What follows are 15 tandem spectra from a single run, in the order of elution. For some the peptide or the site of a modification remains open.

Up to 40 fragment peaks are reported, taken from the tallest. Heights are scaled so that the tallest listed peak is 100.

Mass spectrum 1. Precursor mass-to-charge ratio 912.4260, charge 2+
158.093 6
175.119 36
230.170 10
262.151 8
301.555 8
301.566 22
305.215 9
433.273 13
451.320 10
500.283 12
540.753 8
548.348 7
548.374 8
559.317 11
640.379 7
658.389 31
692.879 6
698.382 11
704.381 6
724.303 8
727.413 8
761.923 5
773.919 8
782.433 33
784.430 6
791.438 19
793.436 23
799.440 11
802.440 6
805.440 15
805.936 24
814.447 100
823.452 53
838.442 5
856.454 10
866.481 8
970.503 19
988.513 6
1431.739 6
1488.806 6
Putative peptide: [TMTpro]-QGS[Phospho]GRES[Phospho]PSLVSR
Estimated confidence: tentative, 60%
Other candidates: [TMTpro]-QGS[Phospho]GRESPS[Phospho]LVSR - speculative, 25%; [TMTpro]-QGS[Phospho]GRESPSLVS[Phospho]R - speculative, 10%
Precursor neutral mass: 1822.837 Da
Matched peaks under the best match: [(175.119, "y1"), (262.151, "y2"), (658.389, "y6"), (433.273, "b1"), (158.093, "y1-NH3"), (640.379, "y6-H2O"), (727.413, "y7-H3PO4"), (856.454, "y8-H3PO4"), (559.317, "b3-H3PO4"), (305.215, "intact tag")]

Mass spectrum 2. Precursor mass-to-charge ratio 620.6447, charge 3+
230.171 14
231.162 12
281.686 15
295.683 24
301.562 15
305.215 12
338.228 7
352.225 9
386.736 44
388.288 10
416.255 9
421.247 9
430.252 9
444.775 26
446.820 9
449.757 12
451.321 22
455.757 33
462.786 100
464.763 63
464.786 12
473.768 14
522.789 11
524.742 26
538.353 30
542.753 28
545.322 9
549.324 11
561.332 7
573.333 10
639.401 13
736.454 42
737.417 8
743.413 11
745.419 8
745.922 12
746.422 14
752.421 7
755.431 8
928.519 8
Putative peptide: [TMTpro]-REIS[Phospho]SS[Phospho]PTSK[TMTpro]
Estimated confidence: good, 90%
Other candidates: [TMTpro]-REISS[Phospho]S[Phospho]PTSK[TMTpro] - speculative, 5%
Mods: a TMTpro tag on the N-terminus, phosphorylation on S4, phosphorylation on S6 and a TMTpro tag on K10 | Chemical formula: C60[13C]14H130N16[15N]4O30P2 | Precursor neutral mass: 1858.912 Da | Residues the ladder does not order: S4-S6
Matched peaks under the best match: [(451.321, "y1"), (538.353, "y2"), (639.401, "y3"), (736.454, "y4"), (231.162, "b1^2"), (295.683, "b2^2"), (352.225, "b3^2"), (573.333, "b2-NH3"), (386.736, "b4-H3PO4^2"), (430.252, "b5-H3PO4^2"), (305.215, "intact tag")]

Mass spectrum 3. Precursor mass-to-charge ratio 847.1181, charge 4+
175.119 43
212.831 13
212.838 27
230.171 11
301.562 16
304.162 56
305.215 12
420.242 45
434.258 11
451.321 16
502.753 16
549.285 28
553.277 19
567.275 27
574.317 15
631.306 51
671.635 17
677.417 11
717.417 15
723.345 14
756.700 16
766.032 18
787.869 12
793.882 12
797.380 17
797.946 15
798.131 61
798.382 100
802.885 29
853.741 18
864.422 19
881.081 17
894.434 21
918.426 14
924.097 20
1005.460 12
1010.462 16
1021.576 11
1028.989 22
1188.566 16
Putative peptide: [TMTpro]-DEPSRDEPSQEAERAPS[Phospho]QPPS[Phospho]PTEER
Estimated confidence: good, 85%
Mods: a TMTpro tag on the N-terminus, phosphorylation on S17 and phosphorylation on S21 | Chemical formula: C126[13C]7H212N38[15N]2O59P2 | Precursor neutral mass: 3384.443 Da | Residues the ladder does not order: P3-D6, P8-Q10, A12-S21, P22-E24
Matched peaks: [(175.119, "y1"), (304.162, "y2"), (631.306, "y5"), (420.242, "b1"), (549.285, "b2"), (502.753, "b6^2"), (567.275, "b7^2"), (723.345, "b10^2"), (787.869, "b11^2"), (797.380, "y7-H3PO4"), (894.434, "y8-H3PO4"), (305.215, "intact tag")]

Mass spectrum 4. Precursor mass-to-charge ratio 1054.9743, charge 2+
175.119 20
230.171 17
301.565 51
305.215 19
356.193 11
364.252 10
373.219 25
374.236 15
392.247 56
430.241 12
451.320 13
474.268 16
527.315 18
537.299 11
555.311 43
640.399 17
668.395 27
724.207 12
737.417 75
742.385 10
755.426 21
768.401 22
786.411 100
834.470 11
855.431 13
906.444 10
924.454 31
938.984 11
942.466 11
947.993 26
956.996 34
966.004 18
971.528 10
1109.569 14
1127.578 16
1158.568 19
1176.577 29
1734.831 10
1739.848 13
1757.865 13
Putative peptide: [TMTpro]-SYIS[Phospho]PHSS[Phospho]PSQTPTR
Estimated confidence: good, 95%
Mods: a TMTpro tag on the N-terminus, phosphorylation on S4 and phosphorylation on S8 | Chemical formula: C78[13C]7H136N22[15N]2O34P2 | Precursor neutral mass: 2107.934 Da | Residues the ladder does not order: S4-S8, P9-Q11, P13-T14
Matched peaks: [(175.119, "y1"), (373.219, "y3"), (474.268, "y4"), (786.411, "y7"), (392.247, "b1"), (555.311, "b2"), (668.395, "b3"), (356.193, "y3-NH3"), (768.401, "y7-H2O"), (855.431, "y8-H3PO4"), (942.466, "y9-H3PO4"), (1176.577, "y11-H3PO4"), (537.299, "b2-H2O"), (737.417, "b4-H3PO4"), (834.470, "b5-H3PO4"), (971.528, "b6-H3PO4"), (364.252, "a1"), (527.315, "a2"), (640.399, "a3"), (305.215, "intact tag")]

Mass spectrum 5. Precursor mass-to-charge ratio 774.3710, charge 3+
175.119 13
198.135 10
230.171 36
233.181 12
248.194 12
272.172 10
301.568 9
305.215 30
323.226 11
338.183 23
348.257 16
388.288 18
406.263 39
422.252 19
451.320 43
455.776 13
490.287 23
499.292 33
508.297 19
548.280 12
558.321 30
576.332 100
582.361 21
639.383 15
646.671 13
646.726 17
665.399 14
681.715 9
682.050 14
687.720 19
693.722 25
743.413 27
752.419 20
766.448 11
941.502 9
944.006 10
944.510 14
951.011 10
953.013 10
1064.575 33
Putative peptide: [TMTpro]-TST[Phospho]PVRS[Phospho]PGGSTM[Oxidation]MK[TMTpro]
Estimated confidence: tentative, 50%
Other candidates: [TMTpro]-TST[Phospho]PVRSPGGS[Phospho]TM[Oxidation]MK[TMTpro] - speculative, 10%; [TMTpro]-TS[Phospho]TPVRS[Phospho]PGGSTM[Oxidation]MK[TMTpro] - speculative, 10%; [TMTpro]-TSTPVRS[Phospho]PGGS[Phospho]TM[Oxidation]MK[TMTpro] - speculative, 5%
Precursor neutral mass: 2320.091 Da
Matched peaks under the best match: [(451.320, "y1"), (582.361, "y2"), (406.263, "b1"), (665.399, "y3-CH4SO"), (766.448, "y4-CH4SO"), (1064.575, "y8-CH4SO"), (576.332, "b3-H3PO4"), (548.280, "b7-H3PO4^2"), (305.215, "intact tag")]

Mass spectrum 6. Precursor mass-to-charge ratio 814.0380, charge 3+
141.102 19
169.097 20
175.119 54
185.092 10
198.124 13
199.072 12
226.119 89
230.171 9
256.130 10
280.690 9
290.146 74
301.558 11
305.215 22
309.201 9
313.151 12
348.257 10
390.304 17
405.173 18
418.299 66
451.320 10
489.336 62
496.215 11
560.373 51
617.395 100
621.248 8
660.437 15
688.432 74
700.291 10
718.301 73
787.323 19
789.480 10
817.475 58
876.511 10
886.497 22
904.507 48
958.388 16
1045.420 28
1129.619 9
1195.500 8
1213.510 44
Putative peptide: [TMTpro]-LAAGAESPQPASGNS[Phospho]PSEDDR
Estimated confidence: firm, 99%
Mods: a TMTpro tag on the N-terminus and phosphorylation on S15 | Chemical formula: C90[13C]7H156N27[15N]2O42P | Precursor neutral mass: 2439.092 Da | Residues the ladder does not order: P8-Q9, P10-S15, S17-E18
Matched peaks: [(175.119, "y1"), (290.146, "y2"), (405.173, "y3"), (621.248, "y5"), (718.301, "y6"), (418.299, "b1"), (489.336, "b2"), (560.373, "b3"), (617.395, "b4"), (688.432, "b5"), (817.475, "b6"), (904.507, "b7"), (1129.619, "b9"), (700.291, "y6-H2O"), (787.323, "y7-H3PO4"), (958.388, "y9-H3PO4"), (1045.420, "y10-H3PO4"), (1213.510, "y12-H3PO4"), (886.497, "b7-H2O"), (390.304, "a1"), (660.437, "a5"), (789.480, "a6"), (876.511, "a7"), (141.102, "internal PA-CO"), (169.097, "internal PA"), (185.092, "internal SP"), (198.124, "internal PQ-CO"), (226.119, "internal PQ"), (256.130, "internal PAS"), (313.151, "internal SPQ"), (305.215, "intact tag")]

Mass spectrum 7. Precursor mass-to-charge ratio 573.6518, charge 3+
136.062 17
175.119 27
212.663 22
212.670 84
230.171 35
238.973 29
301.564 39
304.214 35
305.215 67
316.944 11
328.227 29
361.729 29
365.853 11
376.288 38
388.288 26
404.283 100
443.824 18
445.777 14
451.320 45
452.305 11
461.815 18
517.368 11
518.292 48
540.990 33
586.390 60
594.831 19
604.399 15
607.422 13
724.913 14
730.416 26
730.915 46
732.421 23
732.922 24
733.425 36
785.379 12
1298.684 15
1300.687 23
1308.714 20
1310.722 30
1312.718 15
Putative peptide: [TMTpro]-VIS[Phospho]PSEDRK[TMTpro]
Estimated confidence: firm, 98%
Mods: a TMTpro tag on the N-terminus, phosphorylation on S3 and a TMTpro tag on K9 | Chemical formula: C59[13C]14H126N15[15N]4O25P | Precursor neutral mass: 1717.934 Da | Residues the ladder does not order: P4-E6
Matched peaks: [(451.320, "y1"), (607.422, "y2"), (304.214, "y2^2"), (361.729, "y3^2"), (518.292, "y6^2"), (404.283, "b1"), (517.368, "b2"), (586.390, "b3-H3PO4"), (376.288, "a1"), (540.990, "prec-H3PO4^3"), (305.215, "intact tag")]

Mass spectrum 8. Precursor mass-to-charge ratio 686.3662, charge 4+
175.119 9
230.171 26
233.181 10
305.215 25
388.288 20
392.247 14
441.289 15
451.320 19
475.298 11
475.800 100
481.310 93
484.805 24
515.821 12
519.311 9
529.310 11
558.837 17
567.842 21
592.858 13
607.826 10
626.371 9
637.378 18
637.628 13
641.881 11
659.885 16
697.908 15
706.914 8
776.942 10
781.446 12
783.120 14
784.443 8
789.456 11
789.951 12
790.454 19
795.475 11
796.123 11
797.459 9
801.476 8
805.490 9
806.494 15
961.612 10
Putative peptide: [TMTpro]-SGK[TMTpro]SPS[Phospho]PSPTS[Phospho]PGSLRK[TMTpro]
Estimated confidence: fair, 65%
Other candidates: [TMTpro]-SGK[TMTpro]S[Phospho]PSPSPTS[Phospho]PGSLRK[TMTpro] - speculative, 30%
Precursor neutral mass: 2741.436 Da
Matched peaks under the best match: [(451.320, "y1"), (961.612, "y6"), (481.310, "y6^2"), (392.247, "b1"), (441.289, "b3^2"), (484.805, "b4^2"), (515.821, "y7-H3PO4^2"), (706.914, "y11-H3PO4^2"), (475.800, "b4-H2O^2"), (567.842, "b6-H3PO4^2"), (607.826, "b6-H2O^2"), (659.885, "b8-H3PO4^2"), (305.215, "intact tag")]

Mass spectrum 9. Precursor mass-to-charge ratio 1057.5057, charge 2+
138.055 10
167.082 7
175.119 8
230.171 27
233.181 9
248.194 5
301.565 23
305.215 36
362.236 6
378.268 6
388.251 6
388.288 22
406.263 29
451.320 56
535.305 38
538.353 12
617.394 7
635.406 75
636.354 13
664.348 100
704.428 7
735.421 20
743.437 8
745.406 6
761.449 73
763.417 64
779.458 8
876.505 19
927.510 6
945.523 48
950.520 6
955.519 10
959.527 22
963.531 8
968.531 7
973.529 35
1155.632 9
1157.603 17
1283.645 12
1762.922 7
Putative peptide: [TMTpro]-TEEVLS[Phospho]PDGS[Phospho]PSK[TMTpro]
Estimated confidence: firm, 99%
Mods: a TMTpro tag on the N-terminus, phosphorylation on S6, phosphorylation on S10 and a TMTpro tag on K13 | Chemical formula: C72[13C]14H144N16[15N]4O36P2 | Precursor neutral mass: 2112.997 Da | Residues the ladder does not order: S6-S10
Matched peaks: [(451.320, "y1"), (538.353, "y2"), (635.406, "y3"), (406.263, "b1"), (535.305, "b2"), (664.348, "b3"), (763.417, "b4"), (876.505, "b5"), (617.394, "y3-H2O"), (704.428, "y4-H3PO4"), (761.449, "y5-H3PO4"), (973.529, "y7-H3PO4"), (745.406, "b4-H2O"), (945.523, "b6-H3PO4"), (1157.603, "b8-H3PO4"), (378.268, "a1"), (636.354, "a3"), (735.421, "a4"), (305.215, "intact tag")]

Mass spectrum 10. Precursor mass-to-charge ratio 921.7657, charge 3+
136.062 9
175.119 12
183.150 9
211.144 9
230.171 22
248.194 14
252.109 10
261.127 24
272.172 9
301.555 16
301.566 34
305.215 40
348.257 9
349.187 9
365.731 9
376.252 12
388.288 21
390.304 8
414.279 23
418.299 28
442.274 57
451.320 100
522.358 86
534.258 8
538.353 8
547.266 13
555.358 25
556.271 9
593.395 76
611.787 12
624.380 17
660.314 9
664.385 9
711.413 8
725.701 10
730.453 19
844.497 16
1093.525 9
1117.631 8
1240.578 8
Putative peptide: [TMTpro]-HLS[Phospho]STS[Phospho]DDEPLSSVNHAAK[TMTpro]
Estimated confidence: speculative, 25%
Other candidates: [TMTpro]-HLSS[Phospho]TS[Phospho]DDEPLSSVNHAAK[TMTpro] - speculative, 25%; [TMTpro]-HLSST[Phospho]S[Phospho]DDEPLSSVNHAAK[TMTpro] - speculative, 15%; [TMTpro]-HLSS[Phospho]T[Phospho]SDDEPLSSVNHAAK[TMTpro] - speculative, 15%
Precursor neutral mass: 2762.275 Da
Matched peaks under the best match: [(451.320, "y1"), (522.358, "y2"), (593.395, "y3"), (730.453, "y4"), (365.731, "y4^2"), (844.497, "y5"), (1117.631, "y8"), (664.385, "y10^2"), (442.274, "b1"), (555.358, "b2"), (624.380, "b3-H3PO4"), (711.413, "b4-H3PO4"), (414.279, "a1"), (183.150, "internal PL-CO"), (211.144, "internal PL"), (252.109, "internal NH"), (305.215, "intact tag")]

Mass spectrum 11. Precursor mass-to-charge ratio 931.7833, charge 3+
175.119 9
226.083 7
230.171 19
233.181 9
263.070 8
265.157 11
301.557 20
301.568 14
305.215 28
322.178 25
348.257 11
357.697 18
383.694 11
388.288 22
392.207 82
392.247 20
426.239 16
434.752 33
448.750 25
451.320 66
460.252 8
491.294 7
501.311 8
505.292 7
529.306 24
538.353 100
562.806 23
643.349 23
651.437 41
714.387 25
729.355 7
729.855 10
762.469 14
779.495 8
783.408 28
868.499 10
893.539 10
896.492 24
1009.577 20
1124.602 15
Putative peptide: [TMTpro]-SHNAS[Phospho]IIDM[Oxidation]GEESENQLSK[TMTpro]
Estimated confidence: firm, 99%
Mods: a TMTpro tag on the N-terminus, phosphorylation on S5, oxidation on M9 and a TMTpro tag on K19 | Chemical formula: C100[13C]14H188N27[15N]4O45PS | Precursor neutral mass: 2792.328 Da | Residues the ladder does not order: S5-E14
Matched peaks: [(451.320, "y1"), (538.353, "y2"), (651.437, "y3"), (779.495, "y4"), (893.539, "y5"), (392.247, "b1"), (529.306, "b2"), (265.157, "b2^2"), (643.349, "b3"), (322.178, "b3^2"), (714.387, "b4"), (357.697, "b4^2"), (762.469, "y4-NH3"), (783.408, "b5-H3PO4"), (392.207, "b5-H3PO4^2"), (896.492, "b6-H3PO4"), (448.750, "b6-H3PO4^2"), (1009.577, "b7-H3PO4"), (505.292, "b7-H3PO4^2"), (1124.602, "b8-H3PO4"), (562.806, "b8-H3PO4^2"), (729.355, "b11-H3PO4^2"), (501.311, "a2"), (263.070, "internal DM[Oxidation]"), (305.215, "intact tag"), (729.855, "b11-H3PO4^2 M+1")]

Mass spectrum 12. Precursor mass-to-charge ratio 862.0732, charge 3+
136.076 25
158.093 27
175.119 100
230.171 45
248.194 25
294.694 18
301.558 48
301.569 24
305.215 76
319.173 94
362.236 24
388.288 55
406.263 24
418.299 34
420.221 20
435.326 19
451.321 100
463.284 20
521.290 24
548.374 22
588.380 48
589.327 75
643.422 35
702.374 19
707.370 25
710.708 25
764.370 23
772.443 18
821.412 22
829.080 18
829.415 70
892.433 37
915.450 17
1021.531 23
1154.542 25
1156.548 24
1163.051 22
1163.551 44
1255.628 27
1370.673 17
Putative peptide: [TMTpro]-GVS[Phospho]GDREENSFSLNSSISSAR isolated at M+1
Estimated confidence: good, 90%
Mods: a TMTpro tag on the N-terminus and phosphorylation on S3 | Chemical formula: C96[13C]7H169N30[15N]2O43P | Precursor neutral mass: 2583.198 Da (M+1 peak) | Residues the ladder does not order: V2-D5, R6-N9, S10-F11, S12-L13, S15-I17, S18-A20
Matched peaks: [(175.119, "y1"), (420.221, "y4"), (707.370, "y7"), (821.412, "y8"), (1021.531, "y10"), (1255.628, "y12"), (892.433, "y16^2"), (362.236, "b1"), (158.093, "y1-NH3"), (702.374, "b5-H3PO4"), (829.080, "prec-H3PO4^3"), (305.215, "intact tag"), (829.415, "prec-H3PO4^3 M+1")]

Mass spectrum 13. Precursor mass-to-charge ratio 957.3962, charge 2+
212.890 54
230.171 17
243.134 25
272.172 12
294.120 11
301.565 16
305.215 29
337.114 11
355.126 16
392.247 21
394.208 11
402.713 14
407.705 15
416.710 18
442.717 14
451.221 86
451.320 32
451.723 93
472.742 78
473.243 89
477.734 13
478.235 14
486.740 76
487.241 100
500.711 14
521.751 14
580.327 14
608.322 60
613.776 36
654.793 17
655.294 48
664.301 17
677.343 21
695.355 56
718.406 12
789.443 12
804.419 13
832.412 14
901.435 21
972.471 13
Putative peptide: [TMTpro]-SSESHS[Phospho]ASSDT[Phospho]IEL
Estimated confidence: tentative, 55%
Other candidates: [TMTpro]-SSESHS[Phospho]ASS[Phospho]DTIEL - speculative, 30%
Precursor neutral mass: 1912.778 Da
Matched peaks under the best match: [(392.247, "b1"), (608.322, "b3"), (695.355, "b4"), (832.412, "b5"), (243.134, "y2-H2O"), (677.343, "b4-H2O"), (901.435, "b6-H3PO4"), (972.471, "b7-H3PO4"), (486.740, "b7-H3PO4^2"), (580.327, "a3"), (804.419, "a5"), (305.215, "intact tag")]

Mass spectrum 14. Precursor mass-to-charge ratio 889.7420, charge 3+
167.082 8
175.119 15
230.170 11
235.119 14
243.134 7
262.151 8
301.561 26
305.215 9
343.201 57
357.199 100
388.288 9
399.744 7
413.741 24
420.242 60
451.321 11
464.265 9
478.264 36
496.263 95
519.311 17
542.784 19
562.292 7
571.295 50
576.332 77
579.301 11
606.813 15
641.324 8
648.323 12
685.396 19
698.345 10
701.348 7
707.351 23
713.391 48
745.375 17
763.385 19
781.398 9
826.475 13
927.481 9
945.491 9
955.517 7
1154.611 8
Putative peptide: [TMTpro]-DVGHLEEGASGGLLS[Phospho]PST[Phospho]PHSR
Estimated confidence: fair, 75%
Other candidates: [TMTpro]-DVGHLEEGAS[Phospho]GGLLSPST[Phospho]PHSR - speculative, 15%
Precursor neutral mass: 2666.204 Da
Matched peaks under the best match: [(175.119, "y1"), (262.151, "y2"), (496.263, "y4"), (420.242, "b1"), (519.311, "b2"), (576.332, "b3"), (713.391, "b4"), (357.199, "b4^2"), (826.475, "b5"), (413.741, "b5^2"), (955.517, "b6"), (478.264, "b6^2"), (542.784, "b7^2"), (571.295, "b8^2"), (606.813, "b9^2"), (707.351, "b12^2"), (579.301, "y5-H3PO4"), (763.385, "y7-H3PO4"), (562.292, "b8-H2O^2"), (641.324, "b10-H2O^2"), (698.345, "b12-H2O^2"), (685.396, "a4"), (235.119, "internal PH"), (243.134, "internal LE"), (305.215, "intact tag")]

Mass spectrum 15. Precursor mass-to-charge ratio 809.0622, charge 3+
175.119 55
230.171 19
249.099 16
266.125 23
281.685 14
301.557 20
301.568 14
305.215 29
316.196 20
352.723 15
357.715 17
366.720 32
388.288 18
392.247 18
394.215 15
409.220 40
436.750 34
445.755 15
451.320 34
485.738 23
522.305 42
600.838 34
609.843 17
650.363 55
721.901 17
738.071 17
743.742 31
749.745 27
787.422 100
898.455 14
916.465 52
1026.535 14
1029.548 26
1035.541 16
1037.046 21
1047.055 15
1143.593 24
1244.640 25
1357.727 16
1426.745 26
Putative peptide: [TMTpro]-TRS[Phospho]TAS[Phospho]LTNLEHQIYAR
Estimated confidence: tentative, 55%
Other candidates: [TMTpro]-T[Phospho]RSTAS[Phospho]LTNLEHQIYAR - speculative, 30%; [TMTpro]-TRST[Phospho]AS[Phospho]LTNLEHQIYAR - speculative, 10%
Precursor neutral mass: 2424.165 Da
Matched peaks under the best match: [(175.119, "y1"), (409.220, "y3"), (522.305, "y4"), (650.363, "y5"), (787.422, "y6"), (394.215, "y6^2"), (916.465, "y7"), (1029.548, "y8"), (1143.593, "y9"), (1244.640, "y10"), (1357.727, "y11"), (281.685, "b2^2"), (898.455, "y7-H2O"), (1426.745, "y12-H3PO4"), (316.196, "b3-H3PO4^2"), (366.720, "b4-H3PO4^2"), (485.738, "b6-H3PO4^2"), (266.125, "internal HQ"), (305.215, "intact tag")]

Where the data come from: The sample comes from Mus musculus. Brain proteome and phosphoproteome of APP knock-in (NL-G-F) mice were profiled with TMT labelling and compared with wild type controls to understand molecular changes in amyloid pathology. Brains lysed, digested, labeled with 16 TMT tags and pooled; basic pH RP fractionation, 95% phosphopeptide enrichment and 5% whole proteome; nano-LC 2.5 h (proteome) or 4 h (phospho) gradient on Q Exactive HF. Experimental condition: material: brain. Proteins were proteolysed with trypsin. Instrument = Q Exactive HF; fragmentation = HCD.